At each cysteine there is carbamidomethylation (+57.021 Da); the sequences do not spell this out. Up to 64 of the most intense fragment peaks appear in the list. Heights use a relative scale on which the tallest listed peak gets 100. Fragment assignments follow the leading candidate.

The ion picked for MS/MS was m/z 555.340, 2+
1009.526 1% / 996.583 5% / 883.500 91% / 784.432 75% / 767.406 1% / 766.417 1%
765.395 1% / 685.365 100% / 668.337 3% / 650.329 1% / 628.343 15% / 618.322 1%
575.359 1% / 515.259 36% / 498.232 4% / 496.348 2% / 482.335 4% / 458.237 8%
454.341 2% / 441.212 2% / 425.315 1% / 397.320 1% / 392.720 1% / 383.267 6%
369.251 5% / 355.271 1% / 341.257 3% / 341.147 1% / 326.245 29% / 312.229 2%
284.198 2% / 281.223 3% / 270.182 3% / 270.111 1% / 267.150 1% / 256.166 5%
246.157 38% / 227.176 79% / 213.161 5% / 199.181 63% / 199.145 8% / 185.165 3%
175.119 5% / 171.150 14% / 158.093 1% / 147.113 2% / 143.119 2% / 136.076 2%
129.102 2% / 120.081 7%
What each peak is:
ion	m/z
y7	685.365
y9	883.500
b2	227.176
y8	784.432
a2	199.181
y2	246.157
y5	515.259
b3	326.245
y6	628.343
internal VV-CO	171.150
internal VV	199.145
y4	458.237
internal VVG	256.166
y10	996.583
internal IVVG	369.251
internal IV	213.161
y1	175.119
y5-NH3	498.232
b5	482.335
y7-NH3	668.337
internal IV-CO	185.165
internal VGI	270.182
y4-NH3	441.212
internal IVV	312.229
a5	454.341
a4	397.320
y8++	392.720
b4	425.315
y8-NH3	767.406
internal GPD	270.111
y8-H2O	766.417
y1-NH3	158.093
internal GPDA	341.147
Hits:
#1 IIVVGIGPDAR, 99%
Calculated mass: 1108.6604 Da; Cleavages seen: 9 of 10; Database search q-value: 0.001; Measured neutral mass: 1108.665 Da; Order not shown by the fragments: P8-D9

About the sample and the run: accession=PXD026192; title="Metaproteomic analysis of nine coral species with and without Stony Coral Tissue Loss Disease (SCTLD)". Metaproteomic survey of the coral holobiont in nine reef-building coral species sampled as apparently healthy colonies or colonies with Stony Coral Tissue Loss Disease (SCTLD), to find molecular traits of disease progression shared across species. The runs here cover six species. Digested with trypsin. Acquisition instrument: Orbitrap Fusion Lumos.